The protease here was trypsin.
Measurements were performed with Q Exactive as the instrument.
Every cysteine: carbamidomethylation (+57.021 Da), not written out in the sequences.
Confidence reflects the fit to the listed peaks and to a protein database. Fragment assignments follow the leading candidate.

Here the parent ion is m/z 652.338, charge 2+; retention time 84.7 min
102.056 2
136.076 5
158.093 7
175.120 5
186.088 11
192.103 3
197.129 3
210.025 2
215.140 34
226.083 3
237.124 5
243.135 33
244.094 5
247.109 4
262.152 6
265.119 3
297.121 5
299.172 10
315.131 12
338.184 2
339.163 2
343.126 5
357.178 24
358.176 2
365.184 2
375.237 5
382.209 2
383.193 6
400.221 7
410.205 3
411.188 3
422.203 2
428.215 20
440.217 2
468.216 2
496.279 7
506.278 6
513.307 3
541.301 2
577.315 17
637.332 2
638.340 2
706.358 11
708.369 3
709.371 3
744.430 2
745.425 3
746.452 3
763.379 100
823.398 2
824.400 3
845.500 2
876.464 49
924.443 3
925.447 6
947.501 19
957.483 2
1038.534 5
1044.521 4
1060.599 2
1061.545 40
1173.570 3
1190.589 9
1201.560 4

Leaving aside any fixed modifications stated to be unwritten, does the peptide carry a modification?
No reportable modification.

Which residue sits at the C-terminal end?
The residue is arginine (R).

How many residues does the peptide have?
Number of residues: 12.

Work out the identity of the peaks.
mz,ion
175.120,y1
262.152,y2
375.237,y3
506.278,y4
577.315,y5
706.358,y6
763.379,y7
876.464,y8
947.501,y9
1061.545,y10
1190.589,y11
243.135,b2
357.178,b3
428.215,b4
541.301,b5
158.093,y1-NH3
1044.521,y10-NH3
1173.570,y11-NH3
410.205,b4-H2O
411.188,b4-NH3
215.140,a2
400.221,a4
513.307,a5
186.088,int NA
226.083,int EN-H2O
244.094,int EN
297.121,int ENA-H2O
299.172,int NAL
315.131,int ENA
102.056,E immonium

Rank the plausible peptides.
IENALGEAMLSR
Probability: 99%

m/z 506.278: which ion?
m/z 506.278 is labelled y4, which refers to the last 4 residues (MLSR), charge 1+.

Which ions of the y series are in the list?
y1, y2, y3, y4, y5, y6, y7, y8, y9, y10 and y11.

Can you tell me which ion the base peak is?
mz=763.379; ion=y7; description=the last 7 residues (GEAMLSR), charge 1+